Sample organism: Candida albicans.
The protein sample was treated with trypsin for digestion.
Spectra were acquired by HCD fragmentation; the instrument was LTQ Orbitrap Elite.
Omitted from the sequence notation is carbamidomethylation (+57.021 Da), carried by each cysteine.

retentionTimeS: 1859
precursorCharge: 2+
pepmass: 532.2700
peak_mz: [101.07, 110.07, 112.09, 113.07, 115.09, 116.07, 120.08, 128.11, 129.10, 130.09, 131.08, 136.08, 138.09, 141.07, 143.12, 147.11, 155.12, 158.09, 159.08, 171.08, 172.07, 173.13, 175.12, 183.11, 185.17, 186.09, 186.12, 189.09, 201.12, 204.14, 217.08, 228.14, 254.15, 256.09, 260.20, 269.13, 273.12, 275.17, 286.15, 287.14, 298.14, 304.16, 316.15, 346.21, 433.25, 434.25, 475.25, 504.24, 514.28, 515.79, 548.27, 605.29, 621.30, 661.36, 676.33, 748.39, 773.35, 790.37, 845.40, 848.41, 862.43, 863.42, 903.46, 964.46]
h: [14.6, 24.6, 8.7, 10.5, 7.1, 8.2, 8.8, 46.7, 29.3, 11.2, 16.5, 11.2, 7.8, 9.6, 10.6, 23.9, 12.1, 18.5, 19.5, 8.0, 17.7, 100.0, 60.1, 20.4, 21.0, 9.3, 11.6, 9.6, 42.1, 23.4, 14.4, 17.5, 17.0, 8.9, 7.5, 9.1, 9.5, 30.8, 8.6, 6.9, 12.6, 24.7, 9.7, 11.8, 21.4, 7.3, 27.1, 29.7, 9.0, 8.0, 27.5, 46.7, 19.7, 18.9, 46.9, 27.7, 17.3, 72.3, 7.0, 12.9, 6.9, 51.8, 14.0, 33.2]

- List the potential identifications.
  VTDSLDSAAGK
Probability correct: 0.99

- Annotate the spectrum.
  173.13 = a2, 863.42 = y9, 201.12 = b2, 964.46 = y10, 275.17 = y3, 129.10 = y1-H2O, 748.39 = y8, 548.27 = y6, 147.11 = y1, 204.14 = y2, 183.11 = b2-H2O, 661.36 = y7, 298.14 = b3-H2O, 346.21 = y4, 186.12 = y2-H2O, 130.09 = y1-NH3, 316.15 = b3, 845.40 = y9-H2O, 287.14 = int(SAAG)
Probably mixed in: ASLNATAEER (2+, m/z 531.27): 159.08 = b2, 175.12 = y1, 304.16 = y2, 504.24 = y4, 605.29 = y5, 676.33 = y6, 790.37 = y7, 903.46 = y8